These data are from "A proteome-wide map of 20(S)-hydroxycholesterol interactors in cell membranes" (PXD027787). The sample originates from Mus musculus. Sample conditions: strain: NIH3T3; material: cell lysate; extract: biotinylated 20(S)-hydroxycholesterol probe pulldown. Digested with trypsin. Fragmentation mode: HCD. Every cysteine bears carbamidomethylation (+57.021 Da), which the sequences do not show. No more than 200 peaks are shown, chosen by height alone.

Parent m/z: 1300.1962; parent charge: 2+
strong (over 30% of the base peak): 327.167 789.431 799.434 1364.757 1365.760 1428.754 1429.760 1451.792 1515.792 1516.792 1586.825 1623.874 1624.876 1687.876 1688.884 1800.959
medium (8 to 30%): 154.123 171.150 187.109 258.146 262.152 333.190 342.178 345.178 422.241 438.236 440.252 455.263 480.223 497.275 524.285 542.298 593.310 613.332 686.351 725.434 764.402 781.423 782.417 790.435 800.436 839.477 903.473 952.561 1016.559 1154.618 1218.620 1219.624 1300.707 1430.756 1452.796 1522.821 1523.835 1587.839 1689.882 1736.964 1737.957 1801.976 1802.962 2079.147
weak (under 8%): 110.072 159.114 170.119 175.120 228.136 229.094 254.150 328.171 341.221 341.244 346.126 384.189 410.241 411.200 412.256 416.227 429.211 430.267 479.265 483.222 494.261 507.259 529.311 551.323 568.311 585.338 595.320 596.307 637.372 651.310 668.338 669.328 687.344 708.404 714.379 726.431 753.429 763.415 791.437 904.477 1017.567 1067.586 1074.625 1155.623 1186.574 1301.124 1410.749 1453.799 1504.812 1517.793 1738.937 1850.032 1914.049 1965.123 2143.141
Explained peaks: y13 at 1428.754 | y7 at 789.431 | b15-NH3 at 1364.757 | y14 at 1515.792 | y13 M+1 at 1429.760 | y16-CH4SO at 1623.874 | y16 at 1687.876 | y14 M+1 at 1516.792 | b9 at 799.434 | b16-NH3 at 1451.792 | y15 at 1586.825 | y17 at 1800.959 | y16 M+1 at 1688.884 | b4-H2O at 327.167 | b15-NH3 M+1 at 1365.760 | y16-CH4SO M+1 at 1624.876 | b16-NH3 M+1 at 1452.796 | y9 at 1016.559 | y15-CH4SO at 1522.821 | y17-CH4SO M+1 at 1737.957 | y15 M+1 at 1587.839 | y17-CH4SO at 1736.964 | y11 at 1218.620 | int. IGGN at 342.178 | b9-H2O at 781.423 | y17 M+1 at 1801.976 | b5-H2O at 440.252 | y3 at 333.190 | b2 at 187.109 | y4 at 480.223 | y7-CH4SO at 725.434 | y8 at 903.473 | y5 at 593.310 | y7 M+1 at 790.435 | b3 at 258.146 | b4 at 345.178 | b13-NH3 at 1154.618 | y11 M+1 at 1219.624 | y9-CH4SO at 952.561 | y2 at 262.152 | b8 at 686.351 | y8-CH4SO at 839.477 | y15-CH4SO M+1 at 1523.835 | y13 M+2 at 1430.756 | y16 M+2 at 1689.882 | b9 M+1 at 800.436 | b6-H2O at 497.275 | y1 at 175.120 | b8-H2O at 668.338 | y4-CH4SO at 416.227 | b13-NH3 M+1 at 1155.623 | b8-NH3 at 669.328 | a2 at 159.114 | y13-H2O at 1410.749 | y5-CH4SO at 529.311 | y14 M+2 at 1517.793 | y7 M+2 at 791.437 | b16-NH3 M+2 at 1453.799 | int. GGN at 229.094 | y7-CH4SO M+1 at 726.431 | y18 at 1914.049 | y9 M+1 at 1017.567 | int. NII at 341.221 | y8 M+1 at 904.477 | int. NI at 228.136 | b12-NH3 at 1067.586 | b4-H2O M+1 at 328.171
Possible identities:
1. SVASIGGNIITASPISDLNPVLM(ox)ASR, 0.99
Calculated monoisotopic mass: 2598.3687 Da
Backbone bonds with an ion: 18 of 25
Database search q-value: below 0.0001
Source protein: Xanthine dehydrogenase/oxidase (Xdh, Q00519)
Location: 346-371
Order taken from the database: S1-V2, I5-N8, P14-I15, S16-D17, P20-V21